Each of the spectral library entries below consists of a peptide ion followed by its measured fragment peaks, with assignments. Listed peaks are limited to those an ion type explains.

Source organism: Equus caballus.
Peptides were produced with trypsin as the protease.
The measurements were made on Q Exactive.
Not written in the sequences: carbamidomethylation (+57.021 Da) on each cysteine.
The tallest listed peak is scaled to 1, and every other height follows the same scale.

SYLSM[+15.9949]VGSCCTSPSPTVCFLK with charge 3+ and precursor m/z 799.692
120.08 <0.673>[immonium F] 129.10 <0.353>[y(1)-H2O] 130.09 <0.170>[y(1)-NH3] 133.04 <0.470>[immonium C(cam)]
136.08 <0.404>[immonium Y] 147.11 <0.363>[y(1)] 157.10 <0.351>[internal VG] 171.11 <0.074>[internal PT-CO]
181.10 <0.097>[internal PT-H2O] 185.09 <0.297>[internal SP] 199.11 <0.095>[internal PT] 201.12 <0.115>[internal LS]
223.11 <1.000>[a(2)] 235.07 <0.217>[internal SM[+15.9949]] 248.07 <0.082>[internal SC] 251.10 <0.565>[b(2)]
260.20 <0.121>[y(2)] 280.11 <0.101>[internal CF-CO] 280.16 <0.108>[internal PTV-H2O] 298.17 <0.097>[internal PTV]
308.11 <0.154>[internal CF] 364.18 <0.150>[b(3)] 407.26 <0.099>[y(3)] 421.19 <0.089>[internal CFL]
432.73 <0.216>[y(7)++] 451.22 <0.074>[b(4)] 567.30 <0.337>[y(4)] 580.24 <0.076>[b(5)-H2O]
666.36 <0.150>[y(5)] 767.41 <0.211>[y(6)] 864.46 <0.501>[y(7)] 951.50 <0.122>[y(8)]
1048.55 <0.556>[y(9)] 1135.58 <0.095>[y(10)] 1236.63 <0.104>[y(11)]
Confidence: very high